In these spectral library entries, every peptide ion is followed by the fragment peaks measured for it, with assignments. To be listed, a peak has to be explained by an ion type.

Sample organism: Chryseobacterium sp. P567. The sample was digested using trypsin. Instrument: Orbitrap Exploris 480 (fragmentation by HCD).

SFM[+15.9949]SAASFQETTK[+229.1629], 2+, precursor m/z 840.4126
-----
120.081:0.14 [imm(F)]
207.080:0.08 [int(M[+15.9949]S-CO)]
207.113:0.30 [a2]
217.064:0.17 [int(M[+15.9949]S-H2O)]
230.170:0.37 [cleaved tag]
235.075:0.28 [int(M[+15.9949]S)]
235.108:0.19 [b2]
276.135:0.05 [int(FQ)]
288.102:0.09 [int(M[+15.9949]SA-H2O)]
295.111:0.06 [int(FM[+15.9949])]
306.112:0.19 [int(M[+15.9949]SA)]
318.145:0.08 [b3-CH4SO]
364.133:0.14 [b3-H2O]
376.276:0.48 [y1]
377.151:0.05 [int(M[+15.9949]SAA)]
382.143:0.25 [b3]
451.164:0.21 [b4-H2O]
469.175:0.07 [b4]
477.323:0.41 [y2]
512.218:0.08 [a5]
522.201:0.22 [b5-H2O]
540.212:0.11 [b5]
547.252:0.06 [b6-CH4SO]
578.371:0.65 [y3]
593.238:0.09 [b6-H2O]
689.405:0.11 [y4-H2O]
707.413:0.71 [y4]
817.463:0.12 [y5-H2O]
818.444:0.26 [y5-NH3]
835.471:0.60 [y5]
964.524:0.05 [y6-H2O]
982.540:0.59 [y6]
1051.557:0.08 [y7-H2O]
1069.573:1.00 [y7]
1122.603:0.08 [y8-H2O]
1123.584:0.08 [y8-NH3]
1140.611:0.84 [y8]
1211.655:0.21 [y9]
1298.671:0.25 [y10]
-----
Estimated confidence: 99%

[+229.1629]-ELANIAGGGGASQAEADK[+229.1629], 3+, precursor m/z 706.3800
-----
115.050:0.03 [int(GG)]
141.065:0.03 [int(AS-H2O)]
159.076:0.03 [int(AS)]
172.072:0.06 [int(GGG)]
173.092:0.02 [int(AE-CO)]
183.076:0.03 [int(AE-H2O)]
186.087:0.05 [int(AN)]
198.087:0.05 [int(SQ-H2O)]
200.103:0.03 [int(QA)]
201.087:0.03 [int(AE)]
216.098:0.15 [int(SQ)]
229.093:0.07 [int(GGGG)]
230.170:0.33 [cleaved tag]
243.108:0.04 [int(AGGG)]
269.124:0.03 [int(ASQ-H2O)]
287.135:0.07 [int(ASQ)]
359.213:0.07 [b1]
376.275:0.63 [y1]
436.736:0.04 [y6-H2O++]
472.296:0.10 [b2]
491.302:0.37 [y2]
543.333:0.17 [b3]
562.339:0.56 [y3]
629.384:0.04 [a4]
657.376:1.00 [b4]
673.373:0.07 [y4-H2O]
691.382:0.65 [y4]
742.464:0.11 [a5]
762.418:0.67 [y5]
770.459:0.56 [b5]
841.496:0.49 [b6]
872.460:0.03 [y6-H2O]
873.449:0.09 [y6-NH3]
890.476:0.13 [y6]
898.517:0.16 [b7]
955.539:0.14 [b8]
977.508:0.22 [y7]
1012.561:0.12 [b9]
1048.548:0.03 [y8]
1069.582:0.16 [b10]
1112.625:0.05 [a11]
1140.619:0.14 [b11]
1209.644:0.03 [b12-H2O]
1227.648:0.06 [b12]
1276.630:0.07 [y12]
-----
Estimated confidence: 99%

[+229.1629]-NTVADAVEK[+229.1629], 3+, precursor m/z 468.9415
-----
143.118:0.07 [int(VA-CO)]
159.076:0.04 [int(AD-CO)]
171.113:0.02 [int(VA)]
187.071:0.09 [int(AD)]
201.124:0.03 [int(TV)]
229.118:0.02 [int(VE)]
230.170:0.43 [cleaved tag]
244.157:0.09 [y2-H2O++]
344.213:0.08 [b1]
359.249:0.02 [y1-NH3]
376.276:0.75 [y1]
427.250:0.04 [b2-H2O]
445.261:0.40 [b2]
487.308:0.16 [y2-H2O]
505.318:1.00 [y2]
516.335:0.05 [a3]
526.314:0.03 [b3-H2O]
544.329:0.26 [b3]
604.386:0.19 [y3]
615.366:0.15 [b4]
675.423:0.05 [y4]
713.368:0.02 [b5-NH3]
730.393:0.88 [b5]
773.435:0.05 [a6]
790.450:0.03 [y5]
801.429:0.31 [b6]
861.487:0.02 [y6]
-----
Estimated confidence: 99%

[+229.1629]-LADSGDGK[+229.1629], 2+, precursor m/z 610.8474
-----
230.170:1.00 [cleaved tag]
315.259:0.27 [a1]
343.254:0.34 [b1]
376.275:0.11 [y1]
386.295:0.03 [a2]
414.291:0.16 [b2]
433.297:0.85 [y2]
529.318:0.68 [b3]
548.324:0.05 [y3]
588.356:0.02 [a4]
601.842:0.15 [precursor-H2O++]
605.344:0.10 [y4]
616.346:0.06 [b4]
673.369:0.05 [b5]
692.377:0.55 [y5]
788.397:0.57 [b6]
807.400:0.19 [y6]
845.415:0.04 [b7]
860.433:0.03 [y7-H2O]
878.440:0.45 [y7]
-----
Estimated confidence: 99%

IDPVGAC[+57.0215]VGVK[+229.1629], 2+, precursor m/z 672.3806
-----
133.043:0.05 [imm(C(cam))]
157.097:0.02 [int(VG)]
169.134:0.65 [int(PV-CO)]
185.092:0.03 [int(DP-CO)]
197.129:0.22 [int(PV)]
201.124:0.04 [a2]
213.087:0.05 [int(DP)]
228.135:0.01 [int(VGA)]
229.118:0.08 [b2]
230.170:0.20 [cleaved tag]
232.075:0.02 [int(AC[+57.0215])]
232.112:0.03 [int(C[+57.0215]V-CO)]
254.150:0.24 [int(PVG)]
260.106:0.02 [int(C[+57.0215]V)]
289.097:0.09 [int(GAC[+57.0215])]
298.177:0.02 [a3]
312.156:0.06 [int(DPV)]
317.129:0.03 [int(C[+57.0215]VG)]
325.187:0.18 [int(PVGA)]
326.171:0.11 [b3]
369.177:0.06 [int(DPVG)]
376.276:0.47 [y1]
388.166:0.04 [int(VGAC[+57.0215])]
397.244:0.03 [a4]
425.240:0.02 [b4]
475.345:0.15 [y2]
482.262:0.04 [b5]
485.218:0.09 [int(PVGAC[+57.0215])]
509.801:0.02 [y8++]
532.366:1.00 [y3]
553.298:0.05 [b6]
558.326:0.20 [y9++]
584.286:0.04 [int(PVGAC[+57.0215]V)]
631.434:0.44 [y4]
713.329:0.02 [b7]
774.438:0.03 [y5-NH3]
791.464:0.51 [y5]
862.501:0.22 [y6]
919.523:0.92 [y7]
1018.591:0.11 [y8]
1115.644:0.07 [y9]
-----
Estimated confidence: 99%

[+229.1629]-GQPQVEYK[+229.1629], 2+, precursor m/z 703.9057
-----
136.076:0.05 [imm(Y)]
226.119:0.12 [int(QP)]
230.170:0.73 [cleaved tag]
259.197:0.04 [a1]
287.191:0.36 [b1]
325.187:0.04 [int(PQV)]
376.276:0.34 [y1]
387.255:0.46 [a2]
415.250:1.00 [b2]
454.231:0.05 [int(PQVE)]
496.785:0.03 [y6++]
512.305:0.03 [b3]
539.340:0.39 [y2]
551.810:0.05 [y7-H2O++]
612.367:0.07 [a4]
640.362:0.20 [b4]
650.371:0.04 [y3-H2O]
668.381:0.38 [y3]
694.902:0.07 [precursor-H2O++]
695.391:0.30 [precursor-NH3++]
711.437:0.07 [a5]
739.430:0.21 [b5]
767.449:0.24 [y4]
840.472:0.03 [a6]
868.471:0.26 [b6]
878.485:0.04 [y5-NH3]
895.509:0.07 [y5]
992.560:0.96 [y6]
1003.539:0.04 [a7]
1031.534:0.14 [b7]
-----
Estimated confidence: 99%